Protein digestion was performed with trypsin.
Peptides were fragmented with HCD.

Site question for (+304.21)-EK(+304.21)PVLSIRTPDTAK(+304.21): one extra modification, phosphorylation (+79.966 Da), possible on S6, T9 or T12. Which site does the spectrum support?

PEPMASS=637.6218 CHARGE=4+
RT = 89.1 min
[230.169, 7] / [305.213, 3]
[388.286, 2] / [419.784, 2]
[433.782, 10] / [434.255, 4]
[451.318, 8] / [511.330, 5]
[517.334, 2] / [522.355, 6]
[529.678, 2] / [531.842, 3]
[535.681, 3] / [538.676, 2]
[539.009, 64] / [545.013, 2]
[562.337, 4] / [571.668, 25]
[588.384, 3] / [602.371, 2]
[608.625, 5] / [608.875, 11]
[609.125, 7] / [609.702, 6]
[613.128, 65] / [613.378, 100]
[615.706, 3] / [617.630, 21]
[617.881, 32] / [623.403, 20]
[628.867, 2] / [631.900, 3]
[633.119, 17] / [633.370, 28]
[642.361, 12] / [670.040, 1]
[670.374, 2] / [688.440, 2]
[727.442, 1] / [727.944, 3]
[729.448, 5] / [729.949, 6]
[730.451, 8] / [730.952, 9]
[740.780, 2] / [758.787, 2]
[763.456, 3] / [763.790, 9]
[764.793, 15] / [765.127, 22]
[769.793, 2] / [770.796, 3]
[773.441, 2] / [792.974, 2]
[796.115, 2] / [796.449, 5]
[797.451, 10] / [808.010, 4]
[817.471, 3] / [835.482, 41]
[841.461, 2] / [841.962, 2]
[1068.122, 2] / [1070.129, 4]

T9 fits b8(3+) at 511.330, b6(2+) at 631.900 and b7(2+) at 688.440; the alternative, S6, fails to. Compatible with b9(3+) at 571.668, y3 at 623.403 and y5 at 835.482: T9. Not compatible: T12. Localized to T9: (+304.21)-EK(+304.21)PVLSIRT(+79.97)PDTAK(+304.21).

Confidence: probable, 95%
Interpreted peaks:
305.21: whole tag
433.78: b2(2+)
434.26: b1
451.32: y1
511.33: b8(3+)
522.36: y2
531.84: b4(2+)
571.67: b9(3+)
588.38: b5(2+)
613.13: precursor-H3PO4(4+)
613.38: precursor-H3PO4(4+) isotope
623.40: y3
631.90: b6(2+)
633.12: precursor-H2O(4+)
633.37: precursor-NH3(4+)
642.36: b11(3+)
688.44: b7(2+)
808.01: b9-H3PO4(2+)
817.47: y5-H2O
835.48: y5
841.46: y12(2+)
841.96: y12(2+) isotope